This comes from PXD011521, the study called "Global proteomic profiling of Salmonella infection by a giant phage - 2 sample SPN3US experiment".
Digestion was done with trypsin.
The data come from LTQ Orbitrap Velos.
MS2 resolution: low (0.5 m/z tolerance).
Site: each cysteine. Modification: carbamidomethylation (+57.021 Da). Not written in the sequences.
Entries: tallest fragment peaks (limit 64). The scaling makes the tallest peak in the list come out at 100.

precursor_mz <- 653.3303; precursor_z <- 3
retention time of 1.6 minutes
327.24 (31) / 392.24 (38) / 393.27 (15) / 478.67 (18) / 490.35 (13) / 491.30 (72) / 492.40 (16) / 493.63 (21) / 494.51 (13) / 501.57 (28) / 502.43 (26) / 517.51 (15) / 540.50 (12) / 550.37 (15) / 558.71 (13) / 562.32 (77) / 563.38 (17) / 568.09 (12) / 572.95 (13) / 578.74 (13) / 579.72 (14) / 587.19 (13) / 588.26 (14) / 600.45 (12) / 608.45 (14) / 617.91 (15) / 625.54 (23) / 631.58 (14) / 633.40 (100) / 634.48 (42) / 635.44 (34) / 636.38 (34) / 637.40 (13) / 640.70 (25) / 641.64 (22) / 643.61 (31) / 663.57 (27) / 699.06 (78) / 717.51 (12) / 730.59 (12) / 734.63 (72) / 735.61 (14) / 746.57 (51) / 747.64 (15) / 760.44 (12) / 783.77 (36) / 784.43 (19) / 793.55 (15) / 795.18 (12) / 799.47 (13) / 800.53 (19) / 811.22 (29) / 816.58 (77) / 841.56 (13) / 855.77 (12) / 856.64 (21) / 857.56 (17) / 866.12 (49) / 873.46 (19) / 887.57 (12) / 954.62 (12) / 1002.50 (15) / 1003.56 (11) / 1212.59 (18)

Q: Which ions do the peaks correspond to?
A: b3 (327.24) | y3 (392.24) | b4 (490.35) | y4 (491.30) | y4 M+1 (492.40) | b9^2+ (550.37) | y5 (562.32) | y5 M+1 (563.38) | y6 (633.40) | y6 M+1 (634.48) | b5-17 (636.38) | b5-17 M+1 (637.40) | b11^2+ (663.57) | b12^2+ (699.06) | b13^2+ (734.63) | y7 (746.57) | y7 M+1 (747.64) | b14^2+ (783.77) | b6 (800.53) | y14^2+ (816.58) | y15^2+ (866.12) | b7 (887.57) | b8 (1002.50) | b8 M+1 (1003.56) | b10 (1212.59)

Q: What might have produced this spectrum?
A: NLVYYFSDPLIAAVCGR (prob. 0.99)

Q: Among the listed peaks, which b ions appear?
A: b3, b4, b6, b7, b8, b9, b10, b11, b12, b13 and b14.

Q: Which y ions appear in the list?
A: y3, y4, y5, y6, y7, y14 and y15.